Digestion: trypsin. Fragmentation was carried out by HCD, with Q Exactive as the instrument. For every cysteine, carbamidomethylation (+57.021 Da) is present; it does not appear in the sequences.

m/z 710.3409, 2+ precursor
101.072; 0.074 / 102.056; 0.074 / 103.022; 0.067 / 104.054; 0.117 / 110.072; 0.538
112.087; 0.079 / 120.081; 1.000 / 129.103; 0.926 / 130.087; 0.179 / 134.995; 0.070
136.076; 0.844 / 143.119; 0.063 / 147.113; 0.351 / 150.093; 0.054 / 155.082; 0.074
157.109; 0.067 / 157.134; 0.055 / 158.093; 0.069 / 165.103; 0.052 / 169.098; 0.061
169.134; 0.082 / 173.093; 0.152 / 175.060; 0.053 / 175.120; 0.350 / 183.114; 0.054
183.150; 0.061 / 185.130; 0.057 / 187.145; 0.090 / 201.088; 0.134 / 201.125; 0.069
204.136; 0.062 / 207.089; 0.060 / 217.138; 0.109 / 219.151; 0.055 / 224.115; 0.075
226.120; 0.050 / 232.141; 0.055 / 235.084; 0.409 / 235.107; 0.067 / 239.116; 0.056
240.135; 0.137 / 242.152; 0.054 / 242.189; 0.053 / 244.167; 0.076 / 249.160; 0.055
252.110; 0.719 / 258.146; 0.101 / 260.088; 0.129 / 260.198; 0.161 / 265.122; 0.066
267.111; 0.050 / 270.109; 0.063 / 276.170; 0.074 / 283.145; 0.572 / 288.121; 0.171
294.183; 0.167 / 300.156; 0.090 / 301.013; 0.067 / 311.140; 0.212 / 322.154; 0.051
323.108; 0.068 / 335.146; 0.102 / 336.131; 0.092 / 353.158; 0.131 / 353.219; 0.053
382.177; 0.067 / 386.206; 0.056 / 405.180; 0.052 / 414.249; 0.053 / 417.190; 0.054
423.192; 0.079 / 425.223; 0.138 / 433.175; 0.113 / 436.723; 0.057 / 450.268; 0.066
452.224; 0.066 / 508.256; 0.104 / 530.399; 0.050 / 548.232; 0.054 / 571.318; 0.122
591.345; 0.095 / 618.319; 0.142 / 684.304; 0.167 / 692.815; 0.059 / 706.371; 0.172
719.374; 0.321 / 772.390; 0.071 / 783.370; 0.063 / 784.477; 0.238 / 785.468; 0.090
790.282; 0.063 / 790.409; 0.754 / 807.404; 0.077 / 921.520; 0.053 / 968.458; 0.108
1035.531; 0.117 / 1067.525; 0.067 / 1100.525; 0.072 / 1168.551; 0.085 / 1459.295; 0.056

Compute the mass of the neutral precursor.
From (m/z − 1.00728) × 2 we get 1418.667 Da.

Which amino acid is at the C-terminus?
That is lysine (K).

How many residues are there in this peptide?
It contains 13 residues.

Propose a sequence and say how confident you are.
  NHTVNAVSGDMFK - 0.99

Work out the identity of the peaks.
y(1)+ 147.113, y(2)+ 294.183, y(3)+ 425.223, y(6)+ 684.304, y(7)+ 783.370, y(9)+ 968.458, y(10)+ 1067.525, b(2)+ 252.110, b(3)+ 353.158, b(4)+ 452.224, y(1)-H2O+ 129.103, y(1)-NH3+ 130.087, y(2)-H2O+ 276.170, b(2)-NH3+ 235.084, b(3)-H2O+ 335.146, b(3)-NH3+ 336.131, a(2)+ 224.115, internal AVS-H2O 240.135, internal AVS 258.146, internal SGD 260.088, internal TVNA 386.206, Imm-M 104.054, Imm-H 110.072, Imm-F 120.081

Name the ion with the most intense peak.
The ion observed at m/z 120.081 is Imm-F. It represents the immonium ion of phenylalanine.

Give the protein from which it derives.
DevR family CRISPR-associated autoregulator (KSMBR1_0479, Q1Q4B5, Kuenenia stuttgartiensis), residues 43 to 55; number of other genes with the same peptide: 1.

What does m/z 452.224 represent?
The peak at m/z 452.224 comes from b(4)+, that is, the first 4 residues (NHTV), charge 1+.